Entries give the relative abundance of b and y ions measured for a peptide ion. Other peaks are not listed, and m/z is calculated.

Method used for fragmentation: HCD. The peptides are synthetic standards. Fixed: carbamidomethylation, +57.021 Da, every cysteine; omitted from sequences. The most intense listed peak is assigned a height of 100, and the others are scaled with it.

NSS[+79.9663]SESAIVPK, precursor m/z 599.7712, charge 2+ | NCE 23
147.113 9 y1
202.082 18 b2
244.166 100 y2
343.234 40 y3
456.318 7 y4
527.355 8 y5
542.750 11 y10++
614.387 21 y6
743.430 11 y7
830.462 24 y8
856.308 12 b8
997.460 28 y9

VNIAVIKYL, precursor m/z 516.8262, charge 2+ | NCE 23
132.102 7 y1
214.119 100 b2
295.165 16 y2
327.203 36 b3
369.747 1 b7++
398.240 23 b4
410.271 8 y7++
423.260 24 y3
451.279 2 b8++
467.292 3 y8++
497.308 16 b5
536.344 35 y4
610.392 10 b6
635.413 46 y5
706.450 82 y6
738.487 5 b7
819.534 45 y7
901.551 10 b8
933.577 10 y8

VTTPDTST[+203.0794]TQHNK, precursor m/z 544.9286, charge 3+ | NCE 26
201.123 26 b2
261.156 4 y2
302.171 1 b3
398.215 4 y3
526.273 2 y4
615.298 100 b6
627.321 2 y5
666.307 37 y10++
716.831 28 y11++
767.355 7 y12++
1331.607 3 y10

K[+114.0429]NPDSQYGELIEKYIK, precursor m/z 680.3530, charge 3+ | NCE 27
147.113 10 y1
260.197 5 y2
328.654 1 b5++
357.188 25 b2
392.683 2 b6++
397.245 3 y6++
423.260 7 y3
453.787 8 y7++
474.215 1 b7++
502.725 2 b8++
518.308 2 y8++
546.819 7 y9++
551.355 7 y4
567.247 4 b9++
569.268 4 b4
623.789 2 b10++
628.350 6 y10++
656.300 3 b5
735.896 9 y12++
784.358 14 b6
793.482 15 y6
841.935 100 y14++
890.431 7 b14++
898.957 8 y15++
906.566 10 y7
946.973 2 b15++
1004.443 2 b8
1035.609 4 y8
1092.630 14 y9
1133.486 6 b9
1246.570 2 b10
1255.693 6 y10
1470.784 1 y12

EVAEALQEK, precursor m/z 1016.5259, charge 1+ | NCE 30
147.113 15 y1
229.118 23 b2
276.155 21 y2
300.155 43 b3
404.214 84 y3
429.198 52 b4
500.235 100 b5
517.298 86 y4
588.335 77 y5
613.319 60 b6
717.378 26 y6
741.378 28 b7
788.415 47 y7
870.420 18 b8

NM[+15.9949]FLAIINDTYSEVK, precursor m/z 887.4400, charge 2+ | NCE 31
147.113 6 y1
246.181 8 y2
262.086 100 b2
375.224 1 y3
409.154 74 b3
462.256 15 y4
522.238 25 b4
593.275 27 b5
625.319 9 y5
706.359 10 b6
726.367 13 y6
819.443 1 b7
841.394 7 y7
955.437 39 y8
1068.521 63 y9
1181.605 43 y10
1252.642 63 y11
1365.726 23 y12
1512.794 17 y13

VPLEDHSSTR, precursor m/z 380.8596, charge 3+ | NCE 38
175.119 29 y1
197.128 4 b2
276.167 9 y2
294.148 31 y5++
346.174 3 b6++
351.662 18 y6++
363.199 32 y3
416.183 13 y7++
433.206 5 b8++
450.231 100 y4
472.725 19 y8++
587.290 88 y5
702.317 41 y6
831.359 37 y7
944.443 16 y8

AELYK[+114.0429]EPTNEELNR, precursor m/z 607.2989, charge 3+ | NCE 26
201.087 100 b2
289.162 8 y2
314.171 26 b3
402.246 18 y3
486.741 24 y8++
531.289 30 y4
551.262 8 y9++
660.331 22 y5
672.331 69 y10++
719.372 6 b5
753.863 94 y11++
774.374 25 y6
810.405 80 y12++
848.415 11 b6
875.422 8 y7
972.474 93 y8
1101.517 33 y9

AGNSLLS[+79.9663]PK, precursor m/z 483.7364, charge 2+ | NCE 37
129.066 43 b2
147.113 74 y1
243.109 19 b3
244.166 100 y2
330.141 11 b4
411.164 28 y3
524.248 27 y4
637.332 21 y5
724.364 24 y6
838.407 5 y7
895.428 8 y8

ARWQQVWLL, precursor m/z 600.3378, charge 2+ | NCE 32
132.102 11 y1
228.146 7 b2
245.186 27 y2
271.645 2 b4++
335.675 13 b5++
385.209 7 b6++
414.225 5 b3
431.265 2 y3
478.248 25 b7++
534.791 7 b8++
542.283 12 b4
670.342 38 b5
769.410 100 b6
955.490 96 b7
1068.574 15 b8

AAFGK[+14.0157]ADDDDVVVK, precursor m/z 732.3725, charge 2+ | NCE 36
143.081 6 b2
147.113 29 y1
246.181 35 y2
345.250 10 y3
444.318 4 y4
489.282 3 b5
510.717 8 b10++
560.319 9 b6
675.346 9 b7
790.373 15 b8
905.400 13 b9
975.463 8 y9
1020.427 100 b10
1119.495 54 b11
1218.564 21 b12

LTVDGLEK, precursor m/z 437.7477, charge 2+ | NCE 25
147.113 3 y1
215.139 32 b2
276.155 5 y2
330.682 2 y6++
381.206 2 y7++
429.234 4 b4
446.261 13 y4
486.256 1 b5
561.288 27 y5
660.356 100 y6
761.404 60 y7

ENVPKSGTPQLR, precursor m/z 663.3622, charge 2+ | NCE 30
175.119 5 y1
244.093 59 b2
343.161 11 b3
443.759 7 y8++
492.285 100 y9++
513.314 9 y4
541.819 13 y10++
598.841 7 y11++
614.362 2 y5
655.341 6 b6
671.383 12 y6
758.416 33 y7
886.510 9 y8
983.563 92 y9
1082.632 2 y10